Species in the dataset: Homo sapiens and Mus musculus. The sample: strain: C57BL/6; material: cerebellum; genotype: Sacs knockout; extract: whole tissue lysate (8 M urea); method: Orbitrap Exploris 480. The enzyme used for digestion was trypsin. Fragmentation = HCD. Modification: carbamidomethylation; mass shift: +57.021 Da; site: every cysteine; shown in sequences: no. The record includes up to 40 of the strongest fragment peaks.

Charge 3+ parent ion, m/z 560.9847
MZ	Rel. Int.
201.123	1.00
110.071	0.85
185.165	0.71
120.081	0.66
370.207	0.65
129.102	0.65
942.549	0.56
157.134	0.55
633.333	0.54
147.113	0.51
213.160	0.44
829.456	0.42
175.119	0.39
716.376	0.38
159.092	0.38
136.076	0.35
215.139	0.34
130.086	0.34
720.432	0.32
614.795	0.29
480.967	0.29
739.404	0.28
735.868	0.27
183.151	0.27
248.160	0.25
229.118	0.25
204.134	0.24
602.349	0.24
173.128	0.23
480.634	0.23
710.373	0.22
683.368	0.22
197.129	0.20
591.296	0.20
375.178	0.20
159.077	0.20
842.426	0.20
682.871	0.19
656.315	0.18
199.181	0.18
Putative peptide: IFRPSDLIHGEVLGK
Chance of being right: 99%
Formula: C77H125N21O21
Mass error: -2.2 ppm
Explained intensity: 45%
Backbone bonds with an ion: 8 of 14
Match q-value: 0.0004
Neutral mass: 1679.932 Da
Order not fixed by the main ion series: I1-D6, G10-E11
Peak annotations: 110.071 immonium H; 120.081 immonium F; 370.207 y7(2+); 129.102 y1-H2O; 942.549 b8; 633.333 b11(2+); 147.113 y1; 829.456 b7; 716.376 b6; 130.086 y1-NH3; 739.404 y7; 204.134 y2; 602.349 y6; 683.368 b12(2+)+i; 682.871 b12(2+)